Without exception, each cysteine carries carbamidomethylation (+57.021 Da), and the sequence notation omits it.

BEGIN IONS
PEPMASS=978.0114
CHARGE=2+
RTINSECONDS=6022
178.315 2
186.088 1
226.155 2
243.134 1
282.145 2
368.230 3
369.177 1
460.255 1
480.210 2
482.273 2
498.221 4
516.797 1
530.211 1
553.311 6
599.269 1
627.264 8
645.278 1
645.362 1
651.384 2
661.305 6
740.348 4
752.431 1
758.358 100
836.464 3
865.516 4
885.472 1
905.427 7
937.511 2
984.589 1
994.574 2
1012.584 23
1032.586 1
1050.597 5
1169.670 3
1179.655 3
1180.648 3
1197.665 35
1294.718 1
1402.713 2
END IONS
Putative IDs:
* GQPKAAPSVTLFPPSSEEL: high, 90%
Theoretical neutral mass: 1954.0048 Da
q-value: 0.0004
Measured neutral mass: 1954.008 Da
Explained peaks:
186.088,b2
226.155,internal PK
243.134,y2-H2O
282.145,internal PPS
368.230,internal PKAA
369.177,internal PPSS
460.255,b10-H2O 2+
482.273,b5
498.221,internal PPSSE
516.797,b11-H2O 2+
530.211,internal PSSEE
553.311,b6
627.264,internal PPSSEE
645.362,internal PSVTLF
661.305,y6
740.348,y7-H2O
758.358,y7
836.464,b9
885.472,y17 2+
905.427,y8
937.511,b10
1032.586,b11-H2O
1050.597,b11
1169.670,a12
1179.655,b12-H2O
1180.648,b12-NH3
1197.665,b12
1294.718,b13
1402.713,y13

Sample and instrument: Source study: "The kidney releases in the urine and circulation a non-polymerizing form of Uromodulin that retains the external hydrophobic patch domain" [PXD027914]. Sample source (organism): Homo sapiens. Recorded for this sample: method: Orbitrap Fusion Lumos, chymotrypsin digest, EThcD. Enzymatic digestion was performed using chymotrypsin. How were the ions fragmented? By HCD.